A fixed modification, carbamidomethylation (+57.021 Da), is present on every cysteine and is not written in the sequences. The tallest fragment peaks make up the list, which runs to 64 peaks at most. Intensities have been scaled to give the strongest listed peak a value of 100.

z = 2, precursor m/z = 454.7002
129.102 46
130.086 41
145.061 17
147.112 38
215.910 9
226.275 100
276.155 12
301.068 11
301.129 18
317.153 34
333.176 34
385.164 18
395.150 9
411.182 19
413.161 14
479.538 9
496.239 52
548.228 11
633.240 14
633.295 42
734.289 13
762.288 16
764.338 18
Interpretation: SGMHYGEK 0.99
Mods: none | Chemical formula: C38H57N11O13S | Theoretical neutral mass: 907.3858 Da | Backbone bonds with an ion: 7 of 7 | Observed mass: 907.386 Da | Order taken from the database: none
Identified fragments:
- 147.112: y1
- 276.155: y2
- 333.176: y3
- 496.239: y4
- 633.295: y5
- 317.153: y5++
- 764.338: y6
- 411.182: y7++
- 145.061: b2
- 413.161: b4
- 633.240: b6
- 762.288: b7
- 129.102: y1-H2O
- 130.086: y1-NH3
- 395.150: b4-H2O
- 385.164: a4
- 734.289: a7
- 301.129: int. HY

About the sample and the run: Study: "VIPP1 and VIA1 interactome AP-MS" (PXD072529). Species in the dataset: Synechocystis sp. PCC 6803 and Chlamydomonas reinhardtii. Conditions of this sample: extract: co-immunoprecipitation eluate, in-gel trypsin digest. Peptides were produced with trypsin as the protease. Note that fragmentation was by HCD.